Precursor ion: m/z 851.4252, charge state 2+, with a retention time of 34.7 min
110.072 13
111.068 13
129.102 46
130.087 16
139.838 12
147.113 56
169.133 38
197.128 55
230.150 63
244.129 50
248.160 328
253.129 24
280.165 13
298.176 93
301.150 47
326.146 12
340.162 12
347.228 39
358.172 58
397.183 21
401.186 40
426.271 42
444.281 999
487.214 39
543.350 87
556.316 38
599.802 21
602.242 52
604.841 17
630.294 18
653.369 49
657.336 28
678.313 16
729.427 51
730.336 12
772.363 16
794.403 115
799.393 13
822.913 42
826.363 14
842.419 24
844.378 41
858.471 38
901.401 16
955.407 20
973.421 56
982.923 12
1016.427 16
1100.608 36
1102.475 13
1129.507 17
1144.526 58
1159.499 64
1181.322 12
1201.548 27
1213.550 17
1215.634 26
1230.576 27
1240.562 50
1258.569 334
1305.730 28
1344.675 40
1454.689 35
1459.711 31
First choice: no reliable match

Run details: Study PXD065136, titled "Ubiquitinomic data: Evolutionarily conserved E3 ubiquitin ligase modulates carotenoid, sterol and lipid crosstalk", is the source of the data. The sample material stems from Phaffia rhodozyma. Conditions of this sample: strain: CBS 6938; genotype: wild type; material: cells; time: 12 h culture; extract: K-ε-GG ubiquitin remnant peptide enrichment. Enzyme used for proteolysis: trypsin. Fragmentation by HCD; spectra measured on Q Exactive HF-X.